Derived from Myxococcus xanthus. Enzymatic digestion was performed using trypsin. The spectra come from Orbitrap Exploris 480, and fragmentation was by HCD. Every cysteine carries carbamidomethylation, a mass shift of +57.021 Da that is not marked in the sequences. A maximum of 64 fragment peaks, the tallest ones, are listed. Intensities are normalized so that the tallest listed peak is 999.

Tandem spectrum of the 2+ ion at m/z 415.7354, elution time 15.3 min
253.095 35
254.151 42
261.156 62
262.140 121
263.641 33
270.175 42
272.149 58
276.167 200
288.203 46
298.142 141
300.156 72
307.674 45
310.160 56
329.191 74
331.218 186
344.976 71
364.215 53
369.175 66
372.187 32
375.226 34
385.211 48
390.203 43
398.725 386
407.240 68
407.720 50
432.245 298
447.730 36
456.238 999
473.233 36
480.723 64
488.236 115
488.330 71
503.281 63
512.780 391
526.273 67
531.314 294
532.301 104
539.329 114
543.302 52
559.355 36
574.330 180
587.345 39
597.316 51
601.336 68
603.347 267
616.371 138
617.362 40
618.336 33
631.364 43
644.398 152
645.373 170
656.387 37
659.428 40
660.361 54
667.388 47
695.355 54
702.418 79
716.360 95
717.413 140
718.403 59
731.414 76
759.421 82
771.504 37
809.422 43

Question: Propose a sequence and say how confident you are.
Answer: ADIVGLDK
Certainty: very high
Close rivals: nothing close

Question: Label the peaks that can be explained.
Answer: 262.140 y2 | 300.156 b3 | 375.226 y3 | 385.211 internal DIVG | 432.245 y4 | 456.238 b5 | 531.314 y5 | 644.398 y6 | 759.421 y7

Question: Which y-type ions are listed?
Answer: y2, y3, y4, y5, y6 and y7.